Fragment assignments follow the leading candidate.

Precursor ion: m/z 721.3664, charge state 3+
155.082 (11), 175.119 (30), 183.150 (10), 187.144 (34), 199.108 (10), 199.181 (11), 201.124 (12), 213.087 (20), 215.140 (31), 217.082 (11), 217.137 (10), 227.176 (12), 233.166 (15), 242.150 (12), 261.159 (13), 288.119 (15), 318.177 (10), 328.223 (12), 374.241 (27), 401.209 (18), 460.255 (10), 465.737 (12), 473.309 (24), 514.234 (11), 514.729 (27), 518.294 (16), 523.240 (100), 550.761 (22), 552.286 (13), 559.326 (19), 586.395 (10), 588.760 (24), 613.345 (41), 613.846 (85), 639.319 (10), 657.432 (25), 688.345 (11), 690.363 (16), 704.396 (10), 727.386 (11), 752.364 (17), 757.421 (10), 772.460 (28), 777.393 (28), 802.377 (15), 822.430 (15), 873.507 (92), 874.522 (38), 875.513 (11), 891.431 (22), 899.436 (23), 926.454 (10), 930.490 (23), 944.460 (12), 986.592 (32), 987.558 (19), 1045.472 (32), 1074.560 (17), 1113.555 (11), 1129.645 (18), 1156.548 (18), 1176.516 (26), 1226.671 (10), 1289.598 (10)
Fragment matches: 288.12 is int TDA, 374.24 is y3+, 473.31 is y4+, 514.23 is b10-H2O++, 514.73 is b10-NH3++, 523.24 is b10++, 552.29 is b6+, 586.40 is y5+, 588.76 is b11++, 639.32 is b7+, 657.43 is y6+, 772.46 is y7+, 873.51 is y8+, 986.59 is y9+, 1045.47 is b10+, 1176.52 is b11+, 1289.60 is b12+
Call: KASGHASYQDMITDAIVNLK
Probability correct: 99%
Next best: none in contention
Chemical formula: C93H152N26O31S
Mass error: -2.9 ppm
Matched intensity: 37%

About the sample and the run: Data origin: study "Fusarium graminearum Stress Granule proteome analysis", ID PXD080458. Organism of origin: Fusarium graminearum. The sample: extract: stress granule-enriched fraction. The peptides result from digestion with trypsin. The experiment used Q Exactive as its mass spectrometer.